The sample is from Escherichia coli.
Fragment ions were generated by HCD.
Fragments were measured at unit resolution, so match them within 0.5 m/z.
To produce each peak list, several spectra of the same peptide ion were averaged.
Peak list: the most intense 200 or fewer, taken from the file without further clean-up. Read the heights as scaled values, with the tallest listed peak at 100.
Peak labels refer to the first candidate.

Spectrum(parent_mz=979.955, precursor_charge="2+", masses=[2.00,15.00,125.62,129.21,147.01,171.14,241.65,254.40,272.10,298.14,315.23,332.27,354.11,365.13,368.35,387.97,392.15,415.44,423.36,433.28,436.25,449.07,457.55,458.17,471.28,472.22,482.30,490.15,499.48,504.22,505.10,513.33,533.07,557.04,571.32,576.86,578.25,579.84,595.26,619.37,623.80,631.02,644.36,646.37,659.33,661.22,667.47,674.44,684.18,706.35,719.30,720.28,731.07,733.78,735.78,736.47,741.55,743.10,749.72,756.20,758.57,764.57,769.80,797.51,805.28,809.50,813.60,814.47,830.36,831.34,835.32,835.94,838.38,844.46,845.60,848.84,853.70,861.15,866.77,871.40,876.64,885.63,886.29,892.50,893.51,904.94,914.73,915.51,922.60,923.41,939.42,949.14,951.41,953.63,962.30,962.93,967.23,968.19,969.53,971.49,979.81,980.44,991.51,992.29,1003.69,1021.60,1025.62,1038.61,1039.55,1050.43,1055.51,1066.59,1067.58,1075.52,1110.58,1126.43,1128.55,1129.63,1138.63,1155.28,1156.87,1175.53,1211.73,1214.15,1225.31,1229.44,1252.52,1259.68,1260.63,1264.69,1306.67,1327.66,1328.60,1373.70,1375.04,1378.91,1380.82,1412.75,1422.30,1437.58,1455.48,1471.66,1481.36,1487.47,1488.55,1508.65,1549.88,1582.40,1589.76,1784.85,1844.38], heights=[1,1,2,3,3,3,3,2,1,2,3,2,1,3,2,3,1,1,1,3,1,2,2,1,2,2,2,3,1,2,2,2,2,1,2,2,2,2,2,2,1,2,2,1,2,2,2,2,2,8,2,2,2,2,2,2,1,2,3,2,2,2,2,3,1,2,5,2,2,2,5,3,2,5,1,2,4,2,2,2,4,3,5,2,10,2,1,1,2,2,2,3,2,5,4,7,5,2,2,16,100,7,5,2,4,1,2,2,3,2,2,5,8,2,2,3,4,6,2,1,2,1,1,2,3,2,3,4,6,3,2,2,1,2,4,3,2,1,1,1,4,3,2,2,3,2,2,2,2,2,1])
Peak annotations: y1 = 147.01, y3 = 332.27, y4 = 433.28, y5 = 504.22, y6 = 619.37, y7 = 706.35, y8 = 892.50, y9 = 991.51, y10 = 1128.55, y11 = 1259.68, y12 = 1373.70, y13 = 1488.55, y15^2+ = 844.46, b2 = 171.14, b3 = 272.10, b5 = 471.28, b8 = 831.34, b10 = 1067.58, y3-NH3 = 315.23, y10-H2O = 1110.58, y13-NH3 = 1471.66, b9-NH3 = 951.41, b14-H2O = 1508.65
Peptide: LGTQAN(+0.98)NMHVWSDATGQK
Probability correct: 60%
Next best: LGTQANN(+0.98)MHVWSDATGQK (prob. 35%)